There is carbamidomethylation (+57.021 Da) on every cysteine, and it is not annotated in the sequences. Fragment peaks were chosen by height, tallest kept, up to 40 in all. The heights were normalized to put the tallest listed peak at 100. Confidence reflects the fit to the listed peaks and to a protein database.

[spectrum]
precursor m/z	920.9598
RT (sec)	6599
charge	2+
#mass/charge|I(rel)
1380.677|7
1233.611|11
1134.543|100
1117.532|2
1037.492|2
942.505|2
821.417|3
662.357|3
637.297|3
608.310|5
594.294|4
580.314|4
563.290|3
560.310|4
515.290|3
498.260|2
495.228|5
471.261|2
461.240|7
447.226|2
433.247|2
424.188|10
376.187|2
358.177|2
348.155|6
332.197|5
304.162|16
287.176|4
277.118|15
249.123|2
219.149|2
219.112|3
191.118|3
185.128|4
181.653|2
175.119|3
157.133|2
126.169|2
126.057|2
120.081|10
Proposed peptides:
1. LAFEFVPDTAIFADER (99%)
Modifications: none
Formula: C86H125N19O26
Theoretical neutral mass: 1839.9043 Da
Intensity explained: 87%
Protein's organism: Mycobacterium tuberculosis
Residues the ladder does not order: L1-A2, D8-T9, A10-I11, F12-D14
Identified fragments: y10 = 1134.54 | y2 = 304.16 | int(FE) = 277.12 | y11 = 1233.61 | int(FEF) = 424.19 | immonium F = 120.08 | b4 = 461.24 | y12 = 1380.68 | int(AFE) = 348.16 | b3 = 332.20 | b5 = 608.31 | int(AFEF) = 495.23 | a5 = 580.31 | b2 = 185.13 | int(AF) = 219.11 | y1 = 175.12 | y5 = 637.30 | int(AF-CO) = 191.12 | y7 = 821.42 | int(FE-CO) = 249.12 | a2 = 157.13 | y9 = 1037.49 | int(IFAD) = 447.23 | int(EFV-H2O) = 358.18 | int(EFV) = 376.19 | int(PDTAI) = 498.26 | a4 = 433.25

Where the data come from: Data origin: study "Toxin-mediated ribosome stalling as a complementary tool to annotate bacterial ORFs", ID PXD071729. Taxonomy: Mycobacterium tuberculosis H37Rv. Protease: trypsin. These spectra were measured on Orbitrap Eclipse.